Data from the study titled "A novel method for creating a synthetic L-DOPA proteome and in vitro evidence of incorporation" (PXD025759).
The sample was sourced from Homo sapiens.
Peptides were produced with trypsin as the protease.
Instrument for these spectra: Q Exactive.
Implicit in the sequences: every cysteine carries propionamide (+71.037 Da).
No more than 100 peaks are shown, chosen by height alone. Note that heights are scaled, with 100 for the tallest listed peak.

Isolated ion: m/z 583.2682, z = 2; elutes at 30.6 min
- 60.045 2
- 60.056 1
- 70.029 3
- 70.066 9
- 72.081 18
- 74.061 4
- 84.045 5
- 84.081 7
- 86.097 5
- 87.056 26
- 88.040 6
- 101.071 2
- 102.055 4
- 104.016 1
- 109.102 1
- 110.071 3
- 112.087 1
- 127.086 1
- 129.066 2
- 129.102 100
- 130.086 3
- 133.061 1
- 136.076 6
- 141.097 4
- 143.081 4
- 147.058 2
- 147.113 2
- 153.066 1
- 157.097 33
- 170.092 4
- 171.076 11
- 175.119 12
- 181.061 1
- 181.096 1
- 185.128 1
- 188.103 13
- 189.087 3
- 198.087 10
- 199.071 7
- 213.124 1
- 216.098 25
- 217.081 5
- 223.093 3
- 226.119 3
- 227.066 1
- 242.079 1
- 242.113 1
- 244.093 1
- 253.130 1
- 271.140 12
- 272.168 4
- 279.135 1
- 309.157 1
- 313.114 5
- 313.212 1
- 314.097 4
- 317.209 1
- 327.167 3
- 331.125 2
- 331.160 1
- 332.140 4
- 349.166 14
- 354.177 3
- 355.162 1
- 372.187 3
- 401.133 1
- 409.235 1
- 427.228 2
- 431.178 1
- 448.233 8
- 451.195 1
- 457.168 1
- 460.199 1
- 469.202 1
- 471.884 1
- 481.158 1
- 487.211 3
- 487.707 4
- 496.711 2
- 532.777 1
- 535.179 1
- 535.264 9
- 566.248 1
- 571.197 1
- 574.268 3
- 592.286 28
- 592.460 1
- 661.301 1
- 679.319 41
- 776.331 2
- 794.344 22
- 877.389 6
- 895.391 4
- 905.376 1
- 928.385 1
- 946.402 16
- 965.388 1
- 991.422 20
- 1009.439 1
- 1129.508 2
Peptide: GVNTDSGSVCR
How sure: secure
Theoretical neutral mass: 1164.5193 Da
Precursor error: +2.2 ppm
Intensity explained: 75%
Backbone bonds with an ion: 9 of 10
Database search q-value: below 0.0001
From protein: Xaa-Pro dipeptidase (PEPD, P12955)
Order taken from the database: G1-V2
Fragment annotation: {"60.05": "immonium S", "72.08": "immonium V", "74.06": "immonium T", "87.06": "immonium N", "88.04": "immonium D", "112.09": "immonium R-NH3", "129.10": "a2", "157.10": "b2", "175.12": "y1", "188.10": "int NT-CO", "189.09": "int TD-CO", "198.09": "int NT-H2O", "199.07": "int TD-H2O", "216.10": "int NT", "217.08": "int TD", "253.13": "b3-H2O", "271.14": "b3", "313.11": "int NTD-H2O", "331.13": "int NTD", "331.16": "y6-H2O²⁺", "332.14": "y2-NH3", "349.17": "y2", "354.18": "b4-H2O", "355.16": "b4-NH3", "372.19": "b4", "448.23": "y3", "469.20": "b5-H2O", "487.21": "b5", "496.71": "y9-NH3²⁺", "535.26": "y4", "592.29": "y5", "661.30": "y6-H2O", "679.32": "y6", "776.33": "y7-H2O", "794.34": "y7", "877.39": "y8-H2O", "895.39": "y8", "991.42": "b10", "1009.44": "y9"}